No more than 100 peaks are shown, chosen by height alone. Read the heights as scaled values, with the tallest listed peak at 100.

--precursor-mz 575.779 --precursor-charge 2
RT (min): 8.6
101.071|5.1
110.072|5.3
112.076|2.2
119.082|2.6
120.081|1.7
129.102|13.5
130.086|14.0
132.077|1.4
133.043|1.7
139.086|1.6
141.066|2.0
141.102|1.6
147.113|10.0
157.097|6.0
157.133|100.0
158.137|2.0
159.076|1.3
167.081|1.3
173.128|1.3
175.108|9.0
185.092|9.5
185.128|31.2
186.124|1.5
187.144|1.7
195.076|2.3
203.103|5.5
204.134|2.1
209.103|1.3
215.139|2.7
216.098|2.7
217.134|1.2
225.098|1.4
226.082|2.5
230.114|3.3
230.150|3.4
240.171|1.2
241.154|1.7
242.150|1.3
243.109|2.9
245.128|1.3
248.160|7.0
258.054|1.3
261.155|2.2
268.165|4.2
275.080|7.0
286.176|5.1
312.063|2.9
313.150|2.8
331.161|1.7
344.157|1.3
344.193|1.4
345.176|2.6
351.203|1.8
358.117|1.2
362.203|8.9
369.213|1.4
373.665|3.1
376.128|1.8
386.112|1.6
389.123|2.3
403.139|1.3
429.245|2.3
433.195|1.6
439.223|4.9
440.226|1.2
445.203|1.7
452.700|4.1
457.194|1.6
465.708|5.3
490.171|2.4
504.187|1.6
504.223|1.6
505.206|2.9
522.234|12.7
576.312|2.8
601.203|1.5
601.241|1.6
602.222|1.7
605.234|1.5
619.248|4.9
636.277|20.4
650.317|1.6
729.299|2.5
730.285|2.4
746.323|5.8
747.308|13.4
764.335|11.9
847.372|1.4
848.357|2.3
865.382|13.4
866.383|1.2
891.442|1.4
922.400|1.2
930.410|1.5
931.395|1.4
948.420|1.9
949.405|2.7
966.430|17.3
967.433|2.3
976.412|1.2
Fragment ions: 101.071 [imm Q]; 129.102 [y1-H2O]; 130.086 [y1-NH3]; 133.043 [imm C(cam)]; 147.113 [y1]; 157.133 [a2]; 158.137 [a2 iso1]; 175.108 [TT-CO internal]; 185.092 [TT-H2O internal]; 185.128 [b2]; 187.144 [IT-CO internal]; 203.103 [TT internal]; 215.139 [IT internal]; 216.098 [NT internal]; 230.114 [TQ internal]; 230.150 [y2-H2O]; 243.109 [QN internal]; 248.160 [y2]; 268.165 [b3-H2O]; 275.080 [NC(cam) internal]; 286.176 [b3]; 313.150 [TTQ-H2O internal]; 331.161 [TTQ internal]; 344.157 [TQN internal]; 344.193 [y3-H2O]; 345.176 [y3-NH3]; 358.117 [C(cam)NT-H2O internal]; 362.203 [y3]; 369.213 [b4-H2O]; 373.665 [y6-H2O++]; 376.128 [C(cam)NT internal]; 389.123 [NC(cam)N internal]; 403.139 [QNC(cam) internal]; 433.195 [y7++]; 445.203 [TTQN internal]; 490.171 [NC(cam)NT internal]; 504.187 [TQNC(cam) internal]; 504.223 [y4-H2O]; 505.206 [y4-NH3]; 522.234 [y4]; 619.248 [y5-NH3]; 636.277 [y5]; 746.323 [y6-H2O]; 747.308 [y6-NH3]; 764.335 [y6]; 847.372 [y7-H2O]; 848.357 [y7-NH3]; 865.382 [y7]; 866.383 [y7 iso1]; 948.420 [y8-H2O]; 949.405 [y8-NH3]; 966.430 [y8]; 967.433 [y8 iso1]
Candidate: AITTQNC(cam)NTK
Probability: 99%
Other contenders: none
Elemental formula: C45H79N15O18S | Calculated mass: 1149.5448 Da | Matched intensity: 80% | Protein: Mothers against decapentaplegic homolog 2 (Smad2, Q62432) | Protein's organism: Mus musculus | Observed mass: 1149.543 Da | Order taken from the database: A1-I2

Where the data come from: The specimen is from Mus musculus. Protease used: trypsin. Fragmented using HCD.